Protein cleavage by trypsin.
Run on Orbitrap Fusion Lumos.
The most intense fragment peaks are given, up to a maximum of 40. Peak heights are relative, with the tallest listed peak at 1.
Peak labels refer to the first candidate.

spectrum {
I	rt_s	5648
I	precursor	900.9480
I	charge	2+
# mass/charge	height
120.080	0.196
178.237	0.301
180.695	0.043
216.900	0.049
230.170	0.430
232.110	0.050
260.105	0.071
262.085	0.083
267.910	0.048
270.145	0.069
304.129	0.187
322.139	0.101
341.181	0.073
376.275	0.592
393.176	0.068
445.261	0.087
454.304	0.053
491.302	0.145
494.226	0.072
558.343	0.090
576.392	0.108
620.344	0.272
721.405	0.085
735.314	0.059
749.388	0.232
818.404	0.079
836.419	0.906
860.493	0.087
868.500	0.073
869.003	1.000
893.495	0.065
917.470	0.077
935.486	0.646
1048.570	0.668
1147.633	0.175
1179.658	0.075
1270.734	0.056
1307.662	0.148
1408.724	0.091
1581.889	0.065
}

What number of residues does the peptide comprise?
14 residues long.

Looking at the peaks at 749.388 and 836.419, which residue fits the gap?
A gap of 87.031 fits serine (S), residue mass 87.032.

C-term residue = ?
Lysine (K).

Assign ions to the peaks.
120.080	imm(F)
230.170	whole tag
232.110	internal-C[Carbamidomethyl]V-28
260.105	internal-C[Carbamidomethyl]V
262.085	internal-TC[Carbamidomethyl]
304.129	b(3)-18
322.139	b(3)
376.275	y(1)
393.176	b(4)
491.302	y(2)
494.226	b(5)
620.344	y(3)
735.314	b(7)-18
749.388	y(4)
818.404	y(5)-18
836.419	y(5)
917.470	y(6)-18
935.486	y(6)
1048.570	y(7)
1147.633	y(8)
1307.662	y(9)
1408.724	y(10)

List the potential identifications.
SSFATC[Carbamidomethyl]VLVSEEDK[TMT6plex]
Match probability: 99%